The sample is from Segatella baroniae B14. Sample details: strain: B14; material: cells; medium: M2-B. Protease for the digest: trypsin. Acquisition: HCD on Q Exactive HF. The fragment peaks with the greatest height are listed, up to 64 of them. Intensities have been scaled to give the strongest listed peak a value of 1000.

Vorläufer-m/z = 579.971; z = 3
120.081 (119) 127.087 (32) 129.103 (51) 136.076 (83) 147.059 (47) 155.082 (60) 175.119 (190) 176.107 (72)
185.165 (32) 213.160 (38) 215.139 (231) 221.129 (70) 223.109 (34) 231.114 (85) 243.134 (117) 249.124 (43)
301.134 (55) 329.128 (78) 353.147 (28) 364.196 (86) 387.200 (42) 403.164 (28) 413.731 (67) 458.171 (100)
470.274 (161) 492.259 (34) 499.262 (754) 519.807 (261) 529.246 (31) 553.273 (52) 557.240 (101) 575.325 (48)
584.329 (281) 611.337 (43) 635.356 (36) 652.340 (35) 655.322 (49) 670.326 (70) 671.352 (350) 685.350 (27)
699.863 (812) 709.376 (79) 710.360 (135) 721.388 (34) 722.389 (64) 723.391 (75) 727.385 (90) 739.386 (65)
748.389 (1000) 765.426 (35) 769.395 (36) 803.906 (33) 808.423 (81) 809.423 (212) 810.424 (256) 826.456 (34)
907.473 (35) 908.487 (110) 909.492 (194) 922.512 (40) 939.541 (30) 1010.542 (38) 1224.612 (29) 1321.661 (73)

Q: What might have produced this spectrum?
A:
#1 IEPGC[Propionamide]EVIVPSRPDR, probable, 90%

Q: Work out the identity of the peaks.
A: y13 2+ 748.389; y12 2+ 699.863; y13 3+ 499.262; y11 2+ 671.352; y10 2+ 584.329; y9 2+ 519.807; a2 215.139; y7-NH3 809.423; y1 175.119; y8 2+ 470.274; y6-NH3 710.360; b2 243.134; int. PGC[Propionamide]EV 557.240; int. EPGC[Propionamide] 458.171; y6 727.385; y6 2+ 364.196; y6-H2O 709.376; int. PGC[Propionamide] 329.128; int. PGC[Propionamide]EVI 670.326; y7 2+ 413.731; y13-H2O 2+ 739.386; int. PG 155.082; int. PSRPD 553.273; y10-H2O 2+ 575.325; y3 387.200; y8-NH3 922.512; int. VI 213.160; y7 826.456; y14-H2O 2+ 803.906; int. PG-CO 127.087; int. VI-CO 185.165; y8 939.541; int. C[Propionamide]EV 403.164